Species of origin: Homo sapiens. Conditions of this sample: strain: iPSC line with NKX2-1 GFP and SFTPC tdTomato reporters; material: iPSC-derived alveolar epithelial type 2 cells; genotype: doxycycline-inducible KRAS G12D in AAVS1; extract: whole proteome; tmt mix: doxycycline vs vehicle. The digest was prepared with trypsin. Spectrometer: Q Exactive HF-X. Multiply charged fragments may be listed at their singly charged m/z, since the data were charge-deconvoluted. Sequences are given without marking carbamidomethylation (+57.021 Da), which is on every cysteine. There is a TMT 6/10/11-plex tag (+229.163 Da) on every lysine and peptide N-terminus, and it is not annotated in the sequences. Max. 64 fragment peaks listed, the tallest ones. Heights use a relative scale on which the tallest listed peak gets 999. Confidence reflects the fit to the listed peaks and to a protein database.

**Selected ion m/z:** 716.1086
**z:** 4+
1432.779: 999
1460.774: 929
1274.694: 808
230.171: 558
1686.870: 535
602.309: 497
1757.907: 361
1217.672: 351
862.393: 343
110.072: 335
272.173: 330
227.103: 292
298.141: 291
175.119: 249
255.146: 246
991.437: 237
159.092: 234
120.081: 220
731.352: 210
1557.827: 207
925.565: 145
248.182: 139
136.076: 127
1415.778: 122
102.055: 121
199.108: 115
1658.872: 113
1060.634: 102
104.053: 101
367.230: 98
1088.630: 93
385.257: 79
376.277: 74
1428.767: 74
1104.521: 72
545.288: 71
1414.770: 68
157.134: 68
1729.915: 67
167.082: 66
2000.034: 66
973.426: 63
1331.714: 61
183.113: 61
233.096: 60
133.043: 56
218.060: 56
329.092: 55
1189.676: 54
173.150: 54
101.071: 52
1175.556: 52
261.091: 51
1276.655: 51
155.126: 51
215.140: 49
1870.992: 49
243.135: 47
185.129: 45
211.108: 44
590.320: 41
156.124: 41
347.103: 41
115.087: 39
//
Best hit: HSNKYEGWPEALEMEGCIPR
ID confidence: 99%
Runners-up: none found
Theoretical neutral mass: 2860.4042 Da | Bonds covered: 17 of 19 | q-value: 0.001 | From protein: Protein FAM3A (FAM3A, P98173) | Species: Homo sapiens | Residues whose order the peaks leave open: S2-K4
Matched peaks:
- 175.119: y1
- 272.173: y2
- 385.257: y3
- 545.288: y4
- 602.309: y5
- 731.352: y6
- 862.393: y7
- 991.437: y8
- 1104.521: y9
- 1175.556: y10
- 367.230: b1
- 925.565: b4
- 1088.630: b5
- 1217.672: b6
- 1274.694: b7
- 1460.774: b8
- 1557.827: b9
- 1686.870: b10
- 1757.907: b11
- 1870.992: b12
- 2000.034: b13
- 255.146: y2-NH3
- 973.426: y8-H2O
- 1060.634: a5
- 1189.676: a6
- 1432.779: a8
- 1658.872: a10
- 1729.915: a11
- 157.134: internal-AL-CO
- 185.129: internal-AL
- 199.108: internal-PE-CO
- 215.140: internal-LE-CO
- 218.060: internal-GC
- 227.103: internal-PE
- 233.096: internal-EM-CO
- 243.135: internal-LE
- 261.091: internal-EM
- 298.141: internal-PEA
- 329.092: internal-EGC-H2O
- 347.103: internal-EGC
- 102.055: Imm-E
- 104.053: Imm-M
- 110.072: Imm-H
- 133.043: Imm-C(cam)
- 136.076: Imm-Y
- 159.092: Imm-W
- 230.171: tag ion